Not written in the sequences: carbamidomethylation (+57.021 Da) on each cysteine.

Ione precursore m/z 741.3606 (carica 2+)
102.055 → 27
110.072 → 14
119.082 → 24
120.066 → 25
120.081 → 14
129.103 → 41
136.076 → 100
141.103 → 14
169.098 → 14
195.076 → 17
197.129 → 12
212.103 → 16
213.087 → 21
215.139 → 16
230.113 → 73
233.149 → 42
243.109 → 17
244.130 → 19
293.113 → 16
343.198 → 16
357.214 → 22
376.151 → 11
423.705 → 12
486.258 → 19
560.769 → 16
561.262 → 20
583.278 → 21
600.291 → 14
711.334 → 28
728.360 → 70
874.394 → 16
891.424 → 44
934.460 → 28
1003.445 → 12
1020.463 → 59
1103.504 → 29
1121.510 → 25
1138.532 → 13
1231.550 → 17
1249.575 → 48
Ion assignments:
y1 120.07
y2 233.15
b2 244.13
b3 357.21
b4 486.26
b6 728.36
b7 891.42
b8 1020.46
b9 1121.51
b9(2+) 561.26
b10 1249.58
y1-H2O 102.06
y2-H2O 215.14
y3-H2O 343.20
b5-NH3 583.28
b6-NH3 711.33
b7-NH3 874.39
b8-NH3 1003.45
b9-H2O 1103.50
b10-H2O 1231.55
int(TQ-H2O) 212.10
int(TQ) 230.11
int(NQ) 243.11
int(YE) 293.11
immonium Y 136.08
ID: KDIENQYETQIT, probability 99%
Mods: none
Formula: C63H100N16O25
Calculated mass: 1480.7046 Da
Intensity explained: 75%
Cleavages seen: 9 of 11
Source protein: Keratin, type I cytoskeletal 9 (KRT9, P35527)
Protein positions: 339-350
Species: Homo sapiens
Neutral mass: 1480.707 Da
Termini: one end was not made by the enzyme
Order not fixed by the main ion series: K1-D2, N5-Q6

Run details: The sample derives from Toxoplasma gondii RH. Experimental condition: strain: RH TIR1; material: tachyzoites grown in human foreskin fibroblasts; genotype: VMP1 auxin-inducible degron, HA-tagged; treatment: no auxin (IAA); time: 48 h post-infection; extract: anti-HA immunoprecipitate. The protease used was trypsin. Acquired on Q Exactive HF with HCD.